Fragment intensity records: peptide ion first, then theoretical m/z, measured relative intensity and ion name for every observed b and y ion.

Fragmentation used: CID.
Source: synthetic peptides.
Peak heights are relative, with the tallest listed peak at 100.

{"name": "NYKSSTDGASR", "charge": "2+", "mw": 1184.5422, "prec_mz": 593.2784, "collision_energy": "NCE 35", "MZ": [262.151, 278.114, 390.210, 390.678, 406.208, 454.725, 462.707, 493.241, 505.237, 506.223, 536.257, 580.273, 606.284, 681.320, 693.316, 780.348, 796.347, 908.443, 924.406, 1011.438], "I": [2, 8, 31, 5, 4, 45, 1, 11, 6, 2, 18, 3, 8, 1, 26, 100, 14, 25, 1, 1], "label": ["y_2", "b_2", "y_4", "y_8++", "b_3", "y_9++", "b_9++", "b_4", "y_5", "b_10++", "y_10++", "b_5", "y_6", "b_6", "y_7", "y_8", "b_7", "y_9", "b_9", "b_10"]}

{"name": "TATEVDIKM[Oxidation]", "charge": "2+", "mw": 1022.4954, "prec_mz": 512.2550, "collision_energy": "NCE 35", "MZ": [166.053, 173.092, 274.140, 294.148, 403.182, 407.232, 426.213, 502.251, 522.259, 617.278, 621.328, 730.362, 750.370, 851.418, 858.457], "I": [19, 19, 10, 38, 14, 33, 81, 14, 52, 19, 62, 43, 33, 100, 33], "label": ["y_1", "b_2", "b_3", "y_2", "b_4", "y_3", "y_7++", "b_5", "y_4", "b_6", "y_5", "b_7", "y_6", "y_7", "b_8"]}

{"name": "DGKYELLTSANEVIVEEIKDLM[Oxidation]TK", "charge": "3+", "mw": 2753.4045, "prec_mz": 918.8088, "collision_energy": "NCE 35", "MZ": [301.151, 395.196, 464.214, 497.268, 508.280, 539.774, 561.789, 593.257, 596.796, 611.323, 623.307, 661.317, 667.865, 706.341, 710.851, 717.400, 751.402, 767.393, 781.921, 816.928, 819.425, 838.942, 864.486, 874.461, 881.449, 945.970, 968.501, 993.529, 1002.512, 1007.504, 1025.043, 1066.560, 1078.542, 1081.585, 1122.571, 1124.073, 1146.106, 1192.584, 1221.640, 1227.638, 1254.133, 1291.685, 1304.657, 1321.627, 1334.724, 1420.695, 1433.792, 1533.780, 1562.835, 1632.848, 1676.878], "I": [3, 4, 14, 2, 14, 4, 2, 15, 4, 5, 18, 8, 3, 33, 3, 4, 18, 3, 2, 2, 45, 16, 10, 28, 2, 2, 100, 25, 2, 9, 84, 3, 5, 61, 19, 16, 61, 2, 20, 94, 2, 1, 6, 4, 13, 4, 4, 4, 1, 2, 2], "label": ["b_3", "y_3", "b_4", "y_8++", "y_4", "b_10++", "y_9++", "b_5", "b_11++", "y_10++", "y_5", "b_12++", "y_11++", "b_6", "b_13++", "y_12++", "y_6", "b_14++", "y_13++", "b_15++", "b_7", "y_14++", "y_7", "y_15++", "b_16++", "b_17++", "y_17++", "y_8", "b_18++", "b_9", "y_18++", "b_19++", "b_10", "y_19++", "y_9", "b_20++", "y_20++", "b_11", "y_10", "y_21++", "b_22++", "y_22++", "b_23++", "b_12", "y_11", "b_13", "y_12", "b_14", "y_13", "b_15", "y_14"]}

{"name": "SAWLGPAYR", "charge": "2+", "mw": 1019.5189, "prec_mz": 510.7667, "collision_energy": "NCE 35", "MZ": [159.076, 175.119, 338.182, 345.156, 431.732, 458.240, 467.251, 506.272, 563.294, 676.378, 683.351, 846.414, 862.457], "I": [5, 2, 2, 31, 64, 60, 2, 24, 100, 26, 2, 2, 6], "label": ["b_2", "y_1", "y_2", "b_3", "y_7++", "b_4", "y_8++", "y_4", "y_5", "y_6", "b_7", "b_8", "y_7"]}

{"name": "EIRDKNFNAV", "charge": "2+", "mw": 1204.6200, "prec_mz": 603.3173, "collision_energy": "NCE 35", "MZ": [189.123, 303.166, 399.235, 450.235, 452.238, 482.254, 509.259, 514.262, 538.796, 544.778, 564.278, 642.357, 692.373, 756.400, 807.400, 903.468, 963.501, 1017.511], "I": [2, 3, 9, 3, 12, 9, 8, 17, 100, 50, 4, 13, 6, 13, 5, 16, 3, 2], "label": ["y_2", "y_3", "b_3", "y_4", "b_7++", "y_8++", "b_8++", "b_4", "y_9++", "b_9++", "y_5", "b_5", "y_6", "b_6", "y_7", "b_7", "y_8", "b_8"]}

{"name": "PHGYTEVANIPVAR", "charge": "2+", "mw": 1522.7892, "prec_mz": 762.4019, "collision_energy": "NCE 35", "MZ": [235.119, 292.140, 442.277, 455.204, 555.361, 556.251, 669.404, 685.294, 713.875, 740.441, 784.362, 839.510, 855.400, 968.552, 969.442, 1069.600, 1082.526, 1232.663, 1278.648, 1289.685, 1349.685], "I": [15, 3, 58, 6, 9, 8, 22, 12, 65, 46, 20, 25, 14, 22, 18, 34, 54, 18, 2, 100, 5], "label": ["b_2", "b_3", "y_4", "b_4", "y_5", "b_5", "y_6", "b_6", "y_13++", "y_7", "b_7", "y_8", "b_8", "y_9", "b_9", "y_10", "b_10", "y_11", "b_12", "y_12", "b_13"]}

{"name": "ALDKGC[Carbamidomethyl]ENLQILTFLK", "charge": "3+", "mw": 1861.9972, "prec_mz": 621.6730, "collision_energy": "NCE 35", "MZ": [185.128, 260.197, 300.155, 367.744, 387.676, 407.265, 428.250, 431.773, 444.698, 485.272, 488.315, 501.240, 508.313, 545.337, 565.269, 609.858, 645.302, 678.353, 689.874, 718.384, 728.877, 734.481, 774.345, 782.432, 802.411, 839.945, 858.953, 862.540, 888.388, 896.487, 975.624, 1001.472, 1089.667, 1129.531], "I": [2, 6, 3, 4, 1, 21, 7, 11, 16, 3, 18, 41, 45, 2, 62, 15, 7, 19, 2, 3, 19, 100, 11, 4, 10, 28, 40, 66, 26, 2, 6, 16, 2, 7], "label": ["b_2", "y_2", "b_3", "y_6++", "b_7++", "y_3", "b_4", "y_7++", "b_8++", "b_5", "y_8++", "b_9++", "y_4", "y_9++", "b_10++", "y_10++", "b_6", "b_12++", "y_11++", "y_12++", "b_13++", "y_6", "b_7", "y_13++", "b_14++", "y_14++", "b_15++", "y_7", "b_8", "y_15++", "y_8", "b_9", "y_9", "b_10"]}

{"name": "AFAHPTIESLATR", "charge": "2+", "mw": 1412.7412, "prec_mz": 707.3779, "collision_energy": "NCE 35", "MZ": [427.209, 494.277, 547.320, 562.807, 598.325, 671.859, 676.362, 738.393, 789.446, 867.436, 890.494, 987.547, 1124.606, 1195.643], "I": [18, 4, 5, 13, 6, 3, 6, 1, 2, 3, 6, 100, 3, 1], "label": ["b_4", "y_9++", "y_5", "y_10++", "y_11++", "y_12++", "y_6", "b_7", "y_7", "b_8", "y_8", "y_9", "y_10", "y_11"]}

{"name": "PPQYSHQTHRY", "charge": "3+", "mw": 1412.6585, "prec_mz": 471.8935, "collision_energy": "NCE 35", "MZ": [195.113, 238.124, 288.648, 323.171, 338.182, 352.677, 355.666, 419.696, 421.207, 475.241, 486.235, 538.749, 546.255, 573.267, 576.289, 610.284, 658.810, 704.347, 710.326], "I": [2, 1, 1, 1, 5, 6, 9, 29, 5, 2, 1, 1, 8, 5, 30, 5, 100, 12, 19], "label": ["b_2", "y_3++", "y_4++", "b_3", "y_2", "y_5++", "b_6++", "b_7++", "y_6++", "y_3", "b_4", "b_9++", "y_8++", "b_5", "y_4", "y_9++", "y_10++", "y_5", "b_6"]}

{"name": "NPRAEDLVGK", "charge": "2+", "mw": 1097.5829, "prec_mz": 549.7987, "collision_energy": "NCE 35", "MZ": [204.134, 303.203, 342.159, 368.204, 398.701, 416.287, 439.241, 444.251, 448.235, 476.746, 492.777, 531.314, 568.284, 660.356, 683.311, 731.393, 796.395, 895.463, 952.485], "I": [26, 12, 3, 3, 3, 83, 2, 9, 3, 5, 13, 36, 11, 4, 100, 10, 27, 78, 20], "label": ["y_2", "y_3", "b_6++", "b_3", "b_7++", "y_4", "b_4", "y_8++", "b_8++", "b_9++", "y_9++", "y_5", "b_5", "y_6", "b_6", "y_7", "b_7", "b_8", "b_9"]}

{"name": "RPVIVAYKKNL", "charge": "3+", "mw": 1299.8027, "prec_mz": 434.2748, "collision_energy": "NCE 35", "MZ": [233.660, 246.145, 251.671, 254.161, 283.195, 318.713, 333.203, 353.230, 368.721, 374.240, 400.245, 418.255, 464.292, 466.314, 474.797, 502.335, 524.332, 528.340, 565.382, 572.858, 585.361, 636.419, 665.398, 736.435, 799.482, 835.504, 927.577], "I": [1, 3, 2, 3, 8, 11, 20, 29, 22, 11, 5, 20, 5, 100, 7, 20, 42, 39, 46, 14, 35, 22, 28, 35, 7, 6, 7], "label": ["b_4++", "y_2", "y_4++", "b_2", "b_5++", "b_6++", "y_5++", "b_3", "y_6++", "y_3", "b_7++", "y_7++", "b_8++", "b_4", "y_8++", "y_4", "y_9++", "b_9++", "b_5", "y_10++", "b_10++", "b_6", "y_5", "y_6", "b_7", "y_7", "b_8"]}